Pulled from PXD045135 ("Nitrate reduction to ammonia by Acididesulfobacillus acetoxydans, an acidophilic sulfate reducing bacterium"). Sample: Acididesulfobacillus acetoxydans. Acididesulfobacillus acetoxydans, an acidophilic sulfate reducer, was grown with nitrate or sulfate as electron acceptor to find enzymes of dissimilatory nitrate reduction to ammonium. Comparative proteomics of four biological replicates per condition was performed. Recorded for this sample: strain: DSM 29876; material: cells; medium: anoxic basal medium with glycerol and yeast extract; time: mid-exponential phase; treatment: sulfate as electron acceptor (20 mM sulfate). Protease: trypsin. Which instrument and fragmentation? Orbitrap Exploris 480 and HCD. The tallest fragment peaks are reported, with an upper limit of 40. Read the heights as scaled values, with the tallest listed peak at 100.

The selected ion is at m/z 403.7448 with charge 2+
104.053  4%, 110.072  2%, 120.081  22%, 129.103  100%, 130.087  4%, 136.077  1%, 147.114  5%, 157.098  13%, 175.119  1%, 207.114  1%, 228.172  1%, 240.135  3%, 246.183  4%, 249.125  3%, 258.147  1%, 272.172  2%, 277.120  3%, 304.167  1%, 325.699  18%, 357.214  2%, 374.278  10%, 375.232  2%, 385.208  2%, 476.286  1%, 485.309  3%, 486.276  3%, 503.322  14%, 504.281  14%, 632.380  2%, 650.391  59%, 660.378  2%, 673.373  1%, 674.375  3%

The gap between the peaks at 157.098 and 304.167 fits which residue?
Difference 147.069, in line with phenylalanine (F) (residue mass 147.068).

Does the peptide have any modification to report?
No, nothing to report.

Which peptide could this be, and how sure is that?
GVFEKVK
P(correct): 99%

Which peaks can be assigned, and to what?
ion	m/z
a2	129.103
y5	650.391
imm F	120.081
y5^2+	325.699
y4	503.322
int(VFEK)	504.281
b2	157.098
y3	374.278
y1	147.114
y2	246.183
y1-NH3	130.087
int(FE)	277.120
y4-H2O	485.309
int(EK-H2O)	240.135
int(FE-CO)	249.125
y6^2+	375.232
y5-H2O	632.380
int(EKV)	357.214
b6	660.378
y2-H2O	228.172
int(EK)	258.147
b3	304.167

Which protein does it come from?
Acyl carrier protein (acpP, A0A8S0XCP7), residues 2 to 8.

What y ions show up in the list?
y1, y2, y3, y4, y5 and y6.

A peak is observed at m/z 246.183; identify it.
The peak at m/z 246.183 belongs to y2, i.e. the last 2 residues (VK), charge 1+.

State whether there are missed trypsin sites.
1 skipped, after K5.